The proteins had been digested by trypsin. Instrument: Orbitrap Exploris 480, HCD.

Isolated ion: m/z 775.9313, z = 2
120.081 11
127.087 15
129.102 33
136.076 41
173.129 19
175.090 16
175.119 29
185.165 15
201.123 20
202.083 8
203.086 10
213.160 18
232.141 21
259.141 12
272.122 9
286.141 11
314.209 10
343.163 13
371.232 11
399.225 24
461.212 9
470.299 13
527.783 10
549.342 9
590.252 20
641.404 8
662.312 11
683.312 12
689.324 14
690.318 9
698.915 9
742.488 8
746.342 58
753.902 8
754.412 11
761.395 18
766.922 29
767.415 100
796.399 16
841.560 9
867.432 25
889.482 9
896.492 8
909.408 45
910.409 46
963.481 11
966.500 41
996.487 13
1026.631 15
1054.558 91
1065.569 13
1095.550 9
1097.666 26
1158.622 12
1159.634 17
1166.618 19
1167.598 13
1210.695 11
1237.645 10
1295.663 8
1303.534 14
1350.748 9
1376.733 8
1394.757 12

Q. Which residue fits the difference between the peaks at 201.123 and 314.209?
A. The gap amounts to 113.086; the matching residue is leucine or isoleucine (L/I) at residue mass 113.084.

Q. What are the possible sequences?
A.
* TVLATVVALNGSSYR (prob. 0.99)

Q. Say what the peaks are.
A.
136.076,imm Y
173.129,a2
175.119,y1
201.123,b2
314.209,b3
371.232,internal-ATVV
683.312,y6
766.922,precursor-H2O++
767.415,precursor-NH3++
796.399,y7
867.432,y8
966.500,y9
1065.569,y10
1166.618,y11
1237.645,y12
1350.748,y13
1376.733,b14
Probable second peptide in the scan: AMSAYDKDFSDAIYGVENDGR, 3+, precursor 775.34. Ions: b2 203.086, y2 232.141, y4 461.212, y5 590.252, y6 689.324, y7 746.342, y8 909.408